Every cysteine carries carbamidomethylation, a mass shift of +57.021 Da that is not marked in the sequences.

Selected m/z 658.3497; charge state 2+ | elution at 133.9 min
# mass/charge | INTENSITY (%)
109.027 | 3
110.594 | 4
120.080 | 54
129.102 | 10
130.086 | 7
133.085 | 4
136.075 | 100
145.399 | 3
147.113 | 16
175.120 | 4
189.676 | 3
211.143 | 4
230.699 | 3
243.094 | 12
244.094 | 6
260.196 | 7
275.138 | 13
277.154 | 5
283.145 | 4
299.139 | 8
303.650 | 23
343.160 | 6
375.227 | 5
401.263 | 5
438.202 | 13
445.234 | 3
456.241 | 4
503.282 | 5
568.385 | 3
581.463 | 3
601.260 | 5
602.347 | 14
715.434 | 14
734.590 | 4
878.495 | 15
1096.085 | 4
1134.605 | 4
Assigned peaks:
147.113 → y1
260.196 → y2
375.227 → y3
503.282 → y4
602.347 → y5
715.434 → y6
878.495 → y7
275.138 → b2
438.202 → b3
601.260 → b4
129.102 → y1-H2O
130.086 → y1-NH3
244.094 → int(QD)
277.154 → int(YL)
343.160 → int(VQD)
456.241 → int(LVQD)
120.080 → immonium F
136.075 → immonium Y
Possible sequences: {"(+27.99)-VFYYLVQDLK": "90%"}
Precursor mass error: -0.9 ppm
Bond coverage: 8 of 9
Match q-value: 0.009
Precursor neutral mass: 1314.685 Da

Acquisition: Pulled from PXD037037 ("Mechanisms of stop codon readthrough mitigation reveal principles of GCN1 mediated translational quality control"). Species listed for the study: Caenorhabditis elegans and Homo sapiens. The protease used was trypsin. The instrument in this experiment was Q Exactive HF; ions were fragmented by HCD.